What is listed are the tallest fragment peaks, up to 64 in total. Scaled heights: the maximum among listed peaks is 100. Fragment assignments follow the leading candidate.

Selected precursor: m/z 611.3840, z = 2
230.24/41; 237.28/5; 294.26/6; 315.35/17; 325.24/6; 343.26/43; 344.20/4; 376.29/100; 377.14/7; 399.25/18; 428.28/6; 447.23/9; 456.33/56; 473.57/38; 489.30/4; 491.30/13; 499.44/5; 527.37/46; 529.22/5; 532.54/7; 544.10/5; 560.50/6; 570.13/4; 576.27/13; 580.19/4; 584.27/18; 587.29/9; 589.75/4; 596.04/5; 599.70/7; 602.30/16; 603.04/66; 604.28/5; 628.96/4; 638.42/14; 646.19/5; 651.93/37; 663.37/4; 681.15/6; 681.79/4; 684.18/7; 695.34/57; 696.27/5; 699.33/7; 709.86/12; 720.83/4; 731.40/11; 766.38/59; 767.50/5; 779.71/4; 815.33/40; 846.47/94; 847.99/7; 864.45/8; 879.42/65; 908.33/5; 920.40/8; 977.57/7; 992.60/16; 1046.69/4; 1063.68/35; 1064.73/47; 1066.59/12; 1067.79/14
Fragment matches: a_1 = 315.35, b_1 = 343.26, y_1 = 376.29, y_1 iso1 = 377.14, a_2 = 428.28, b_2 = 456.33, y_2 = 491.30, a_3 = 499.44, b_3 = 527.37, b_4 = 584.27, p-H2O++ = 602.30, y_3 = 638.42, y_4 = 695.34, y_4 iso1 = 696.27, b_5 = 731.40, y_5 = 766.38, y_5 iso1 = 767.50, b_6 = 846.47, y_6 = 879.42
Suggested sequence: (+229.16)-LLAGFDK(+229.16) [very strong, 99%]
PTMs: a TMT 6/10/11-plex tag on the N-terminus and a TMT 6/10/11-plex tag on K7
Monoisotopic mass: 1220.7535 Da
Error: -0.0 ppm
Explained intensity: 53%
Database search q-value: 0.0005
From protein: Uncharacterized protein (PAPYR_7724, A0ABQ8UCA6)
Residues: 422-428
Taxon: Paratrimastix pyriformis
Observed mass: 1220.753 Da

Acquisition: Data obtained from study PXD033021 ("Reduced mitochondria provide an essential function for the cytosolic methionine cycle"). The sample originates from Paratrimastix pyriformis. The sample: material: cells; tmt channels: differential centrifugation subcellular fractions (LOPIT). The digestion used trypsin. Fragmentation was carried out by CID, with Orbitrap Fusion as the instrument. Low-resolution MS/MS; allow 0.5 m/z on fragment masses.